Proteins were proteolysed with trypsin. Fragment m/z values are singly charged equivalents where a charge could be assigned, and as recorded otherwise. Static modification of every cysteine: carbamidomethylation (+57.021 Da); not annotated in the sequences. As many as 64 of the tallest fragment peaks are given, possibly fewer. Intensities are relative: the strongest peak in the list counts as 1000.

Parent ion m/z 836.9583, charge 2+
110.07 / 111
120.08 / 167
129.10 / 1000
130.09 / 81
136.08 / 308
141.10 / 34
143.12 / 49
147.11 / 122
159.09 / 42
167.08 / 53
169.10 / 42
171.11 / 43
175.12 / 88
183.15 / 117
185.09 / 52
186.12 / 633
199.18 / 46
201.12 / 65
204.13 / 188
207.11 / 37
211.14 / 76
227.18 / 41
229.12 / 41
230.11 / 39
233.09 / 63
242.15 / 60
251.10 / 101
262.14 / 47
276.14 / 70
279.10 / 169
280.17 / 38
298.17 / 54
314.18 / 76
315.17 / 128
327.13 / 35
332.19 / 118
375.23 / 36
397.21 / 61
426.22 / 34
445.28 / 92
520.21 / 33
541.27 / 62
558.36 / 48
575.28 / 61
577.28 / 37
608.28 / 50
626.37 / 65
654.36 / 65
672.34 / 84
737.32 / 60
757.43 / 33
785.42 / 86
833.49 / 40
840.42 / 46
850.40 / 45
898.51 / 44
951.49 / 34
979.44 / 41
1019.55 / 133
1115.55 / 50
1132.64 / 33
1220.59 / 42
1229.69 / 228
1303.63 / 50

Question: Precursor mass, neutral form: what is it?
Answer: 1671.902 Da, the result of (m/z minus 1.00728) times 2.

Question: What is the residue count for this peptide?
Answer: Residue count: 15.

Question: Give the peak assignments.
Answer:
147.11 y1
204.13 y2
332.19 y3
445.28 y4
558.36 y5
833.49 y7
1019.55 y9
1132.64 y10
1229.69 y11
541.27 b5
654.36 b6
840.42 b8
1115.55 b10
129.10 y1-H2O
130.09 y1-NH3
186.12 y2-H2O
314.18 y3-H2O
315.17 y3-NH3
426.22 b4-H2O
397.21 int PIGE
672.34 int PIGEFQ
120.08 immonium F

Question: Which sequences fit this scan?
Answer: {"(pyro)-QFGKPIGEFQLLQGK": "99%"}

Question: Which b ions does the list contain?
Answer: b5, b6, b8 and b10.

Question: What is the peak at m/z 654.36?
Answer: For m/z 654.36, the assignment is b6: the first 6 residues (QFGKPI), charge 1+.